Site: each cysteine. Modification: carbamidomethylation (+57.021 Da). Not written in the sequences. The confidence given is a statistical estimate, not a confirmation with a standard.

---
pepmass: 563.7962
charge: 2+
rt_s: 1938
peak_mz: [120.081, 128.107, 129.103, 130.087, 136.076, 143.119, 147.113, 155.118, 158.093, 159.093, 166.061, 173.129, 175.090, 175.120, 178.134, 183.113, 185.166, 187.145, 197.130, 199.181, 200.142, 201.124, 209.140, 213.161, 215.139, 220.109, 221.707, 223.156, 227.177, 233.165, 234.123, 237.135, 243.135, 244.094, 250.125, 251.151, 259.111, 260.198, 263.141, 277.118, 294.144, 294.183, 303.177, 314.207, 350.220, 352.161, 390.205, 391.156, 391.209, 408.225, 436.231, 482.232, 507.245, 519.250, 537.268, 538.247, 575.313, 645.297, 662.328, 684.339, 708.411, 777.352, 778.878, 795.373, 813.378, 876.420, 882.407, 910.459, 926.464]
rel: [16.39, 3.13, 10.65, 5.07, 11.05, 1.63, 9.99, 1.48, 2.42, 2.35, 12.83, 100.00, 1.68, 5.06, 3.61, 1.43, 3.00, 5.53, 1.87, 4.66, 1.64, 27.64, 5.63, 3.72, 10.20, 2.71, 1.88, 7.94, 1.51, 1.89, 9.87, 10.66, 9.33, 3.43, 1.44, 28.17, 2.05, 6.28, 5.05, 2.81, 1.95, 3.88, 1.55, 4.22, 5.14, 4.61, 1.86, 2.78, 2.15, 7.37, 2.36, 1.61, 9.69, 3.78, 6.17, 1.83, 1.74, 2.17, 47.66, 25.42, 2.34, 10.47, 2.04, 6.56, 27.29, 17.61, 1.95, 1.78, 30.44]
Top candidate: SIIEFENFK
Match probability: 99%
Chemical formula: C53H79N11O16
Backbone bonds with an ion: 7 of 8
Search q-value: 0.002
Specificity: one end was not made by the enzyme
Order not shown by the fragments: S1-I2
Peak labels: 173.129: a2 | 926.464: y7 | 201.124: b2 | 813.378: y6 | 684.339: y5 | 120.081: immonium F | 129.103: y1-18 | 215.139: internal IE-28 | 147.113: y1 | 243.135: internal IE | 408.225: y3 | 795.373: y6-18 | 537.268: y4 | 130.087: y1-17 | 199.181: internal II-28 | 314.207: b3 | 294.183: y2 | 244.094: internal EN | 277.118: internal EF | 390.205: internal IEF | 227.177: internal II | 183.113: b2-18

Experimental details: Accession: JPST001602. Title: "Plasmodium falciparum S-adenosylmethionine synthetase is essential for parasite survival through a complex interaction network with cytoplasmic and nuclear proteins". Sample details: organism: Plasmodium falciparum; strain: NF54; extract: streptavidin pull-down of biotinylated proteins; method: nanoLC-MS/MS Orbitrap Exploris 480 DDA positive mode. The peptides come from proteins digested with trypsin. MS/MS fragmentation: HCD.